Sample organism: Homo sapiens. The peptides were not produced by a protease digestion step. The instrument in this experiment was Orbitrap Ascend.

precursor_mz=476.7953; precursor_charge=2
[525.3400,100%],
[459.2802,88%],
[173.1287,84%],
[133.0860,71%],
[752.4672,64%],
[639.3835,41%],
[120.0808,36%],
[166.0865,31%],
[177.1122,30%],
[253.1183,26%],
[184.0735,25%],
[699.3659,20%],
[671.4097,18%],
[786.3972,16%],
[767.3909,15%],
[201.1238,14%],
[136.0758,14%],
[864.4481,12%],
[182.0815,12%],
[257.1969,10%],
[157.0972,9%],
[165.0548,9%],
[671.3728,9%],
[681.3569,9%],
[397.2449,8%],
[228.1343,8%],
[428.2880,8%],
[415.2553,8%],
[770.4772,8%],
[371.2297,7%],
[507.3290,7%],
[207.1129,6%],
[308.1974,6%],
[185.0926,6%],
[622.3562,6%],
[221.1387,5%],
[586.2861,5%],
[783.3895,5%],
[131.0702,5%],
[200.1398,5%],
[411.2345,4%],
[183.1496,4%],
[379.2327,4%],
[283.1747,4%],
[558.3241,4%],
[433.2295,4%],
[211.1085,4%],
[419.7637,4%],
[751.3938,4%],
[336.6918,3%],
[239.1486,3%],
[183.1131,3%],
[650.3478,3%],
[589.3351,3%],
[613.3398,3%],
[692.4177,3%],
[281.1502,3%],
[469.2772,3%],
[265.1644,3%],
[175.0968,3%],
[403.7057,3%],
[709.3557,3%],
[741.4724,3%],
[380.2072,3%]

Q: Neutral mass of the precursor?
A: A neutral mass of 951.576 Da follows from (m/z − 1.00728) × 2.

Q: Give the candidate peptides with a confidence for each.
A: {"SIINPPIAK": "secure"}

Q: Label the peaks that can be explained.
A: {"y5": 525.3400, "a2": 173.1287, "y7": 752.4672, "y6": 639.3835, "b2": 201.1238, "y4": 428.2880, "internal-PPI": 308.1974, "b6": 622.3562, "y2-H2O": 200.1398, "internal-PPIA": 379.2327, "b2-H2O": 183.1131}
Another precursor seems to contribute: SPAKDSLSF, 2+, precursor 476.24. Ions: y1 166.0865, b2 185.0926, y2 253.1183, b6 586.2861, b7 699.3659, y7 767.3909, b8 786.3972, y8 864.4481